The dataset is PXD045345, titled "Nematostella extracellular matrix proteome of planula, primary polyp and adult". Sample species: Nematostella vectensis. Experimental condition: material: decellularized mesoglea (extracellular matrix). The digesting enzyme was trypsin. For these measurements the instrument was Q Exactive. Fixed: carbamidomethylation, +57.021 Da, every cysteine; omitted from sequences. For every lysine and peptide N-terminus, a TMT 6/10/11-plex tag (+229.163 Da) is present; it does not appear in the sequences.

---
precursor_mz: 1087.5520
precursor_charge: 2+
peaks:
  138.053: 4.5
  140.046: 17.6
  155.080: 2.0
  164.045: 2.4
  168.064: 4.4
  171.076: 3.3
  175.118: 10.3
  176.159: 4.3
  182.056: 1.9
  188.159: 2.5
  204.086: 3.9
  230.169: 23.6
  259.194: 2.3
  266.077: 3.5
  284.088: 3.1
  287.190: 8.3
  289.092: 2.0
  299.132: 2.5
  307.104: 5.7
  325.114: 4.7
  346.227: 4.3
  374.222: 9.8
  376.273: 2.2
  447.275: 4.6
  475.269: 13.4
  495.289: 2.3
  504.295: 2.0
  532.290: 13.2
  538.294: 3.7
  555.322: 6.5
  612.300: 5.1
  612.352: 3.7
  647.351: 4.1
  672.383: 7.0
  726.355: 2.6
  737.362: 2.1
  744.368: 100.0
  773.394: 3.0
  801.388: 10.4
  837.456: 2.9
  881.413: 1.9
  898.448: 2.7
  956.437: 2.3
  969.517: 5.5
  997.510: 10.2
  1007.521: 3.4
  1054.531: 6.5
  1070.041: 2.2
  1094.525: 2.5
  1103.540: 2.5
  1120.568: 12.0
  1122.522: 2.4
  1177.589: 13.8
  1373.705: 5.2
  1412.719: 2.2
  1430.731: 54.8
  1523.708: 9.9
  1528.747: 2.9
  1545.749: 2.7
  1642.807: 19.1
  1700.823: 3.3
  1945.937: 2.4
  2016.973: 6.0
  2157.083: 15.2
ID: GSTGPDGPVGP(ox)P(ox)GPQGPP(ox)GLR
P(correct): 0.70
Also possible: another sequence or form (0.30)
Precursor neutral mass: 2173.089 Da
Identified fragments: 155.080 [internal GP]; 171.076 [internal GP(ox)]; 175.118 [y_1]; 230.169 [tag ion]; 259.194 [a_1]; 287.190 [b_1]; 346.227 [a_2]; 374.222 [b_2]; 447.275 [a_3]; 475.269 [b_3]; 504.295 [a_4]; 532.290 [b_4]; 538.294 [y_5-NH3]; 555.322 [y_5]; 726.355 [b_6-H2O]; 744.368 [b_6]; 773.394 [a_7]; 801.388 [b_7]; 837.456 [y_8]; 898.448 [b_8]; 969.517 [a_9]; 997.510 [b_9]; 1007.521 [y_10]; 1054.531 [b_10]; 1103.540 [y_11-NH3]; 1120.568 [y_11]; 1177.589 [y_12]; 1373.705 [y_14]; 1430.731 [y_15]; 1545.749 [y_16]; 1642.807 [y_17]